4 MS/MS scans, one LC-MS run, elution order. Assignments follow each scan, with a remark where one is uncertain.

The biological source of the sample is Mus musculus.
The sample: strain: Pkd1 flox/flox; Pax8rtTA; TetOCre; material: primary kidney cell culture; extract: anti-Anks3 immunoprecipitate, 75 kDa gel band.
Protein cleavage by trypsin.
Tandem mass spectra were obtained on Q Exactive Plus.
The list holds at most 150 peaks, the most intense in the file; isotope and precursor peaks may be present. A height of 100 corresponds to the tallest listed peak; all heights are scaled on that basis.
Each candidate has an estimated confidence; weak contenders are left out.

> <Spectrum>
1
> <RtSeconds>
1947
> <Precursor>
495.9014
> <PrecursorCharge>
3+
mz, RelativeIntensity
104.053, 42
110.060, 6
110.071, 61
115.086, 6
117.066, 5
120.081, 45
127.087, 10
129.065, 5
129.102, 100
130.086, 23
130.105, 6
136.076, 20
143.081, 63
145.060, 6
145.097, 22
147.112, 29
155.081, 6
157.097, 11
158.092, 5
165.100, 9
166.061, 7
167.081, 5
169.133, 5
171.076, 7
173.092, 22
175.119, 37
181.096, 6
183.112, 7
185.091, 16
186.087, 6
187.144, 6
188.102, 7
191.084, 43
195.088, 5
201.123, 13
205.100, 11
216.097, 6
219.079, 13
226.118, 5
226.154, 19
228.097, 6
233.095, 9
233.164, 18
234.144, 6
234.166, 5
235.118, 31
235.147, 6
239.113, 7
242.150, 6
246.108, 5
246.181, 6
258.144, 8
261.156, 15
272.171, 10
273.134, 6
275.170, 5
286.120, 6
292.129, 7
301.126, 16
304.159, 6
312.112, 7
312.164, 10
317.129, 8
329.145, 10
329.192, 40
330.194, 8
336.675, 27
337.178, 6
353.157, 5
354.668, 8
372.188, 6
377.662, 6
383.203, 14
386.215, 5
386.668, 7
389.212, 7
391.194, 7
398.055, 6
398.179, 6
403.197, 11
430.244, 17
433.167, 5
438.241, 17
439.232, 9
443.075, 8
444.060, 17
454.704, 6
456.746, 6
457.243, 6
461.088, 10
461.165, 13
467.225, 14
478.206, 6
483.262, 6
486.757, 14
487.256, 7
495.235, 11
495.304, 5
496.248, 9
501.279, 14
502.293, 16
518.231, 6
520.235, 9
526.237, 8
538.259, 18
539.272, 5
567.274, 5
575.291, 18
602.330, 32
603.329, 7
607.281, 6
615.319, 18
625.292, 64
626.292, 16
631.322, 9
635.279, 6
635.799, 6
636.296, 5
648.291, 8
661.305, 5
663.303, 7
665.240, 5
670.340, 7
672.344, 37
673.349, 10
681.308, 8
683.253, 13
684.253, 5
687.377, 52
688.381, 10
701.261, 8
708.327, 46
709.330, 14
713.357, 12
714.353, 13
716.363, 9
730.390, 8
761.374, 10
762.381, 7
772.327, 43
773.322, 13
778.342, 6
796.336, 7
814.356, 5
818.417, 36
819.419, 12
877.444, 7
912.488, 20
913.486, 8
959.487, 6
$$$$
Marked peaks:
147.11  y1 +K
275.17  y2 +Q
575.29  y4 +HY
672.34  y5 +P
336.68  y5++
959.49  y8 +SSL
567.27  y9++ +C[Propionamide]
635.80  y10++ +H
216.10  b2 +NT
353.16  b3 +H
701.26  b6 +C[Propionamide]SS
814.36  b7 +L
129.10  y1-H2O
130.09  y1-NH3
258.14  y2-NH3
683.25  b6-H2O
796.34  b7-H2O
188.10  a2
110.07  imm(H)
136.08  imm(Y)
130.11  y1-H2O iso1
337.18  y5++ iso1
636.30  y10++ iso1
673.35  y5 iso1
684.25  b6-H2O iso1
Match: NTHC[Propionamide]SSLPHYQK - 75% or other - 25%

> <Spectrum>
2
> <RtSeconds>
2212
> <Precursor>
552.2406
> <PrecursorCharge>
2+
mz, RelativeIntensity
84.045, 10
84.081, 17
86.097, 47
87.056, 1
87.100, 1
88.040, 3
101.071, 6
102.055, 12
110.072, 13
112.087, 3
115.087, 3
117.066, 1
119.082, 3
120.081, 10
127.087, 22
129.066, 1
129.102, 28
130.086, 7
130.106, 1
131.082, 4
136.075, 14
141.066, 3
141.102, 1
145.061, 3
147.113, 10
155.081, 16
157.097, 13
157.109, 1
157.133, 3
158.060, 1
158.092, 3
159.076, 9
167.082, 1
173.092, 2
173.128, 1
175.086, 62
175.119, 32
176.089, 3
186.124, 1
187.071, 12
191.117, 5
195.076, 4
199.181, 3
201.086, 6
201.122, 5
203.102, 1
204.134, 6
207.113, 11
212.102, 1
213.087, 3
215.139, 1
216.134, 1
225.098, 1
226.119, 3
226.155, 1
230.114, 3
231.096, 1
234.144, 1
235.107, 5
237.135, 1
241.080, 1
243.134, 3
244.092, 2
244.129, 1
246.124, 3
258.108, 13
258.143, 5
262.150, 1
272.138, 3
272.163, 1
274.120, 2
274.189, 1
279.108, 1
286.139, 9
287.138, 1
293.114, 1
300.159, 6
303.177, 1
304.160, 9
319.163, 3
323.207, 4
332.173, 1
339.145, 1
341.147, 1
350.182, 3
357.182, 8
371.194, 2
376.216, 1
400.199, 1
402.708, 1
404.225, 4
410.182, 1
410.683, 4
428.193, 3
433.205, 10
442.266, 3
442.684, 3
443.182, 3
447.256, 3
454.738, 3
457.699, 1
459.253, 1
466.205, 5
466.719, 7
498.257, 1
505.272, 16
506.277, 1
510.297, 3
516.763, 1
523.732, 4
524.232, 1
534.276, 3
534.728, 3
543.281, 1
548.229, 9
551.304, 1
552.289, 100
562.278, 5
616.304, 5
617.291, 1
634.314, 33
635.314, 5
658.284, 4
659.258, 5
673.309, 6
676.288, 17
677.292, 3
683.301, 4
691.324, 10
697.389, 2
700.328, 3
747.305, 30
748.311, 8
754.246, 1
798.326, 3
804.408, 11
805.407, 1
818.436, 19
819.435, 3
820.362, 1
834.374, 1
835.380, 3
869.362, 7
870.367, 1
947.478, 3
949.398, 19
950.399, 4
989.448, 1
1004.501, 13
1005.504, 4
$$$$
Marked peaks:
175.12  y1 +R
304.16  y2 +E
433.21  y3 +E
548.23  y4 +D
676.29  y5 +Q
949.40  y7 +W[Oxidation]A
523.73  y8++ +P
155.08  b2 +GP
428.19  b4 +W[Oxidation]A
157.11  y1-H2O
158.09  y1-NH3
287.14  y2-NH3
658.28  y5-H2O
659.26  y5-NH3
466.21  y7-H2O++
339.15  b3-H2O
410.18  b4-H2O
127.09  a2
400.20  a4
84.05  imm(E-H2O)
88.04  imm(D)
101.07  imm(Q)
102.06  imm(E)
112.09  imm(R-NH3)
524.23  y8++ iso1
677.29  y5 iso1
950.40  y7 iso1
Match: GPW[Oxidation]AQDEER - 75% or other - 25%

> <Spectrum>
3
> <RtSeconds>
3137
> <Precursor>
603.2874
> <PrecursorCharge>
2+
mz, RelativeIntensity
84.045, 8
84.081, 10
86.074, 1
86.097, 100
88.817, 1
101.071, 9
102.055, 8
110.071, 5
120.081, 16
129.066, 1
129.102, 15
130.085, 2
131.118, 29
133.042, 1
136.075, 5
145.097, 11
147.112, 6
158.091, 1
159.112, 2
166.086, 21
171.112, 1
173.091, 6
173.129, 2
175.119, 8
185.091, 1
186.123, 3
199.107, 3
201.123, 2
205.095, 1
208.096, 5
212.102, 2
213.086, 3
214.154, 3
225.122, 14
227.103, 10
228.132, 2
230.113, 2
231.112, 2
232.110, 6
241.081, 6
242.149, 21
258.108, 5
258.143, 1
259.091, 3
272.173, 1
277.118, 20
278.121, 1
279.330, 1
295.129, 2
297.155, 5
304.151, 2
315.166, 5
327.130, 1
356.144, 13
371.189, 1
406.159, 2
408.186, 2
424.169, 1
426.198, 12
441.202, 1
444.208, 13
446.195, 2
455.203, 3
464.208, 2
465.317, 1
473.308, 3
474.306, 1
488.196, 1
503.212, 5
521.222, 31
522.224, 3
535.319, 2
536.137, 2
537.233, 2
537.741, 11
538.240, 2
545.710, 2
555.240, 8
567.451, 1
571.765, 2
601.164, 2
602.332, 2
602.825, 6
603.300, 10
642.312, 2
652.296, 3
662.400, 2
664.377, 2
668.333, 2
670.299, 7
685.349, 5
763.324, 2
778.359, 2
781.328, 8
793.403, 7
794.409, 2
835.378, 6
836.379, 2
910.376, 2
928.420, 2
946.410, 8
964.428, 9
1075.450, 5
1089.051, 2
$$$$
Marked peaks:
166.09  y1 +F
295.13  y2 +E
424.17  y3 +E
521.22  y4 +P
778.36  y6 +KE
835.38  y7 +G
964.43  y8 +E
242.15  b2 +IQ
371.19  b3 +E
685.35  b6 +GKE
277.12  y2-H2O
406.16  y3-H2O
503.21  y4-H2O
946.41  y8-H2O
1075.45  y9-NH3
537.74  y9-H2O++
225.12  b2-NH3
214.15  a2
186.12  GK internal
199.11  EP-CO internal
227.10  EP internal
230.11  QE-CO internal
241.08  EE-H2O internal
258.11  QE internal
258.14  KE internal
259.09  EE internal
297.16  EGK-H2O internal
315.17  EGK internal
356.14  EPE internal
444.21  EGKE internal
84.05  imm(E-H2O)
84.08  imm(K-NH3)
86.10  imm(L/I)
101.07  imm(Q)
102.06  imm(E)
120.08  imm(F)
278.12  y2-H2O iso1
522.22  y4 iso1
538.24  y9-H2O++ iso1
836.38  y7 iso1
Match: IQEGKEPEEF - 99%

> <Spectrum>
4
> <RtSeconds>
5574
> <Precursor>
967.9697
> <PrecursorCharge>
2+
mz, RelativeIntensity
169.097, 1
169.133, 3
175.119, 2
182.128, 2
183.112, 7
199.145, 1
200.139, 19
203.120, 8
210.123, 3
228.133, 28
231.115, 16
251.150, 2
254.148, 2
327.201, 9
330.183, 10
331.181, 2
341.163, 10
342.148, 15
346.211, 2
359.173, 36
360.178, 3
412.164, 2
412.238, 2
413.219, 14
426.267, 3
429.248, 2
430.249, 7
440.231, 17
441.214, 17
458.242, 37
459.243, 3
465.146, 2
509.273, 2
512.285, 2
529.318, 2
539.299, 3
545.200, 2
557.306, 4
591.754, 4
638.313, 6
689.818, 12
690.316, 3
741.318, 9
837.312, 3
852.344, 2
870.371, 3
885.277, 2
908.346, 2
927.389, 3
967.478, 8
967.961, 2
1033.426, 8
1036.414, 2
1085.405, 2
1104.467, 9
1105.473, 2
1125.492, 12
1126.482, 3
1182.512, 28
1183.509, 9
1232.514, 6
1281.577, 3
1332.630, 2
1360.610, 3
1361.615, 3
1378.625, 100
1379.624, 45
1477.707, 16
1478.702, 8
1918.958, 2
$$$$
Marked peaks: -
Match: unknown